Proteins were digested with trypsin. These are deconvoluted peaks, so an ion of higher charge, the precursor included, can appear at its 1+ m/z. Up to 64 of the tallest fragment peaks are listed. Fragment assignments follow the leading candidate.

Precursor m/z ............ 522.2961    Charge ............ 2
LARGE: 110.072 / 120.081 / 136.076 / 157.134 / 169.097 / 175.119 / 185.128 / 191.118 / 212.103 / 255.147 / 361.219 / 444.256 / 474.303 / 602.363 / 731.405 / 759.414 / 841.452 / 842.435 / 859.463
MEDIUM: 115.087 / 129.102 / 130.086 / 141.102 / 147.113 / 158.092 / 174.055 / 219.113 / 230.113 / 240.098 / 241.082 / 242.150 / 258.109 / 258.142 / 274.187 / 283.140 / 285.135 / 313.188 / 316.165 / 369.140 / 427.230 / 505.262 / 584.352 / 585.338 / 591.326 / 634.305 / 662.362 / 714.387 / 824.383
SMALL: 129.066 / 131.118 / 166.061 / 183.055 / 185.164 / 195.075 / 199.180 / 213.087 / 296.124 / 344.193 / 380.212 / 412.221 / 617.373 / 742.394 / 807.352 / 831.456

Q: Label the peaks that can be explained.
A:
175.119  y(1)
274.187  y(2)
361.219  y(3)
474.303  y(4)
602.363  y(5)
731.405  y(6)
859.463  y(7)
185.128  b(2)
313.188  b(3)
158.092  y(1)-NH3
344.193  y(3)-NH3
584.352  y(5)-H2O
585.338  y(5)-NH3
841.452  y(7)-H2O
842.435  y(7)-NH3
157.134  a(2)

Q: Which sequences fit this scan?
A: {"ALQEQLSVR": "99%"}

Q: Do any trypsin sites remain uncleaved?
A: No missed cleavages.

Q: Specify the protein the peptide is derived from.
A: SFRICE_000082 (SFRICE_000082, A0A2H1X338, Spodoptera frugiperda), residues 1042 to 1050 (shared; other genes: 1).

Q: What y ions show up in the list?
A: y1, y2, y3, y4, y5, y6 and y7.